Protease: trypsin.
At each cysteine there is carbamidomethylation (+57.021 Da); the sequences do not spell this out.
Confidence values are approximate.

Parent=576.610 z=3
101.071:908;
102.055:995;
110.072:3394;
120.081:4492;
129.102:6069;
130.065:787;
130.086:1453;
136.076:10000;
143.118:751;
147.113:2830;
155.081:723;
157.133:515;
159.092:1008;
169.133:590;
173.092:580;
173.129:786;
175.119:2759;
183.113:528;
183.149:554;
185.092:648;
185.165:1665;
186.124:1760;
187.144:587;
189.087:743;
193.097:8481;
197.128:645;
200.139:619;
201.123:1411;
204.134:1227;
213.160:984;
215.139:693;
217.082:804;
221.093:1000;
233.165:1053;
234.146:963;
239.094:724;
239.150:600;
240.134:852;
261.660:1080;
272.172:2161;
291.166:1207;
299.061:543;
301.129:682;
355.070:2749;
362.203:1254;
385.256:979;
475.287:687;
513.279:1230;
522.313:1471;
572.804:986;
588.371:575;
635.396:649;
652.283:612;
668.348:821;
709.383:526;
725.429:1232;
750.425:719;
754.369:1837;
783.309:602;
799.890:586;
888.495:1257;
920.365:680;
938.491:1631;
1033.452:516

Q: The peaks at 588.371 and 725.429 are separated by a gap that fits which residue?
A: A residue mass of 137.059, that of histidine (H), matches the observed gap of 137.058.

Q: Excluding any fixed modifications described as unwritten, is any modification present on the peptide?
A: No, nothing to report.

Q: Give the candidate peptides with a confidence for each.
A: GYGDFYHYHLLASGK (confidence 0.99)

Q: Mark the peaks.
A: 147.113 y(1) +K, 204.134 y(2) +G, 291.166 y(3) +S, 362.203 y(4) +A, 475.287 y(5) +L, 588.371 y(6) +L, 725.429 y(7) +H, 888.495 y(8) +Y, 513.279 y(9)(2+) +H, 668.348 y(11)(2+) +FY, 754.369 y(13)(2+) +GD, 221.093 b(2) +GY, 129.102 y(1)-H2O, 130.086 y(1)-NH3, 186.124 y(2)-H2O, 173.092 y(4)-NH3(2+), 193.097 a(2), 301.129 int. YH, 110.072 H immonium, 120.081 F immonium, 136.076 Y immonium

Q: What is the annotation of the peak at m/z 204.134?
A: m/z 204.134, ion y(2), the last 2 residues (GK), charge 1+.